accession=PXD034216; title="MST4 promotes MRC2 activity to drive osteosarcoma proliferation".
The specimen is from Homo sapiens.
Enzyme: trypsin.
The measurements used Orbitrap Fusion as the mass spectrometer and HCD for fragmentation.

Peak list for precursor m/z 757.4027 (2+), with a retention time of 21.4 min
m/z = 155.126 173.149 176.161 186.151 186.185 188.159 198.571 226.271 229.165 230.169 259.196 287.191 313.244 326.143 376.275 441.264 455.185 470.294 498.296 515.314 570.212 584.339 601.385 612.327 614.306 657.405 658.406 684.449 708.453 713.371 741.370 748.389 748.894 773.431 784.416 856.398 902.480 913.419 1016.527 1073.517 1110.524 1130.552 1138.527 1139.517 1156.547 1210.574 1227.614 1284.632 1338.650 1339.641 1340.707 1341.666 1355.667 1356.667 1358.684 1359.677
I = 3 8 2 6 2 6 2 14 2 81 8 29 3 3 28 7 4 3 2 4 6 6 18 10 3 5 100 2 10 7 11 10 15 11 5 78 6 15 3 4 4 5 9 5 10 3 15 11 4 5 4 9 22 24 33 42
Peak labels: 230.169 -> intact tag; 259.196 -> a1; 287.191 -> b1; 326.143 -> int. PGGN; 376.275 -> y1; 441.264 -> b3; 455.185 -> int. PGGNE; 570.212 -> int. PGGNED; 601.385 -> y3; 612.327 -> b5; 614.306 -> y10(2+); 658.406 -> y4; 713.371 -> a6; 741.370 -> b6; 748.389 -> precursor-18(2+); 748.894 -> precursor-17(2+); 773.431 -> y5; 856.398 -> b7; 902.480 -> y6; 913.419 -> b8; 1016.527 -> y7; 1130.552 -> y9; 1138.527 -> b10; 1227.614 -> y10
Top candidate: [+229.1629]-GPGGNEDGPQK[+229.1629] (0.99)
Mods: a TMT 6/10/11-plex tag on the N-terminus and a TMT 6/10/11-plex tag on K11
Monoisotopic mass: 1512.7938 Da
Precursor error: -2.0 ppm
Bond coverage: 9 of 10
Protein match: E3 ubiquitin-protein ligase TRIM47 (TRIM47, Q96LD4)
Residues: 386-396
Observed mass: 1512.791 Da
Order not fixed by the main ion series: P9-Q10